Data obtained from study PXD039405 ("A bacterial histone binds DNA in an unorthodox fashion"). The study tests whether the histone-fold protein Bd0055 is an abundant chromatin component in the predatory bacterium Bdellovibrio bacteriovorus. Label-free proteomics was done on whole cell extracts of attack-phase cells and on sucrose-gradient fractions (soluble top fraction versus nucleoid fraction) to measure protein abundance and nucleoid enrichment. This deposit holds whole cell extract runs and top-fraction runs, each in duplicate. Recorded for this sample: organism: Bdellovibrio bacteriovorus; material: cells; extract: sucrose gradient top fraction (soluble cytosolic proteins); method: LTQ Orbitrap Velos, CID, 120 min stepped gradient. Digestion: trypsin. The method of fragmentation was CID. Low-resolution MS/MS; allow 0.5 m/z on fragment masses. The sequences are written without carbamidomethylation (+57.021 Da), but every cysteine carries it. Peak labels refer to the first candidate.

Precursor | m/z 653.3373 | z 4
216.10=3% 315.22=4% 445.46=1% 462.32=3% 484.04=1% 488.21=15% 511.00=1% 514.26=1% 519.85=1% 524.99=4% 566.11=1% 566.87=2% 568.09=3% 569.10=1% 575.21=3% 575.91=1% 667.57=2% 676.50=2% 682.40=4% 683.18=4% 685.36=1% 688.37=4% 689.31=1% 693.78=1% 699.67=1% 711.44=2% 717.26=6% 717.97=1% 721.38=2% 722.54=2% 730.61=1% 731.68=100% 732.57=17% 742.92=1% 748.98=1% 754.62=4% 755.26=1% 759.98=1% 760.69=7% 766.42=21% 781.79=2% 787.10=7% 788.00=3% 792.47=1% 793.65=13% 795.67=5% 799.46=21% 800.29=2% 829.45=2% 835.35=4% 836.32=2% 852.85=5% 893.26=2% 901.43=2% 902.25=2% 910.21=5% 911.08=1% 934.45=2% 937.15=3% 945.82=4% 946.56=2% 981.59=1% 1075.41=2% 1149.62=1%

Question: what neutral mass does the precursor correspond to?
By the relation M = (m/z − 1.00728) × 4, M is 2609.320 Da.

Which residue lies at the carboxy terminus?
That is lysine (K).

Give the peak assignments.
216.10: b2; 315.22: b3; 462.32: b4; 488.21: y13 3+; 683.18: y12 2+; 717.26: y20 3+; 721.38: b7; 731.68: y13 2+; 766.42: b15 2+ or y21 3+; 795.67: y14 2+; 799.46: y22 3+; 852.85: y15 2+; 910.21: y16 2+; 945.82: y17 2+

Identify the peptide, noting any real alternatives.
SQVFSTAADNQPAVDIHVLQGERK, 99%

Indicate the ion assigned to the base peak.
That's y13 2+ at m/z 731.68, in other words the last 13 residues (PAVDIHVLQGERK), charge 2+.

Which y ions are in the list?
y12, y13, y14, y15, y16, y17, y20 and y22.

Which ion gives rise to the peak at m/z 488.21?
m/z 488.21: y13 3+, the last 13 residues (PAVDIHVLQGERK), charge 3+.